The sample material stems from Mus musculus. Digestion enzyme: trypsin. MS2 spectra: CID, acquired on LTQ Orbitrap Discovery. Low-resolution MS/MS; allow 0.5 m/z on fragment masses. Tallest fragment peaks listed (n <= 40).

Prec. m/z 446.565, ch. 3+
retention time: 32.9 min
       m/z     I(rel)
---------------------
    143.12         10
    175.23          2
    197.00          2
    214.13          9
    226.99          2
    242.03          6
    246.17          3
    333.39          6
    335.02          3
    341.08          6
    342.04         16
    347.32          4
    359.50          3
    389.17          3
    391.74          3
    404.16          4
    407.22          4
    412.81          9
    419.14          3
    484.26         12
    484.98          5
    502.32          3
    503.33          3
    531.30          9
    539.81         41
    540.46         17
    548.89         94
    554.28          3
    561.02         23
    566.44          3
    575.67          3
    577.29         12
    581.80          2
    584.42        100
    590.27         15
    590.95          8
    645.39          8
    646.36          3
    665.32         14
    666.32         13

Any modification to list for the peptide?
Yes, it is modified: carbamidomethylation on the N-terminus.

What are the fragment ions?
175.23 [y1+ +R], 246.17 [y2+ +A], 531.30 [y4+ +VW], 645.39 [y5+ +N], 391.74 [y6++ +H], 484.26 [y8++ +NA], 548.89 [y9++ +E], 584.42 [y10++ +A], 242.03 [b2+ +[Carbamidomethyl]-LA], 347.32 [b6++], 404.16 [b7++ +N], 539.81 [y9-H2O++], 143.12 [a1+], 214.13 [a2+], 646.36 [y5+ M+1]

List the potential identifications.
[Carbamidomethyl]-LAENAHNVWAR (0.85)

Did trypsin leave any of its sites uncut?
Missed cleavages: none.

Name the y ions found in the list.
y1, y2, y4, y5, y6, y8, y9 and y10.

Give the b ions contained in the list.
b2, b6 and b7.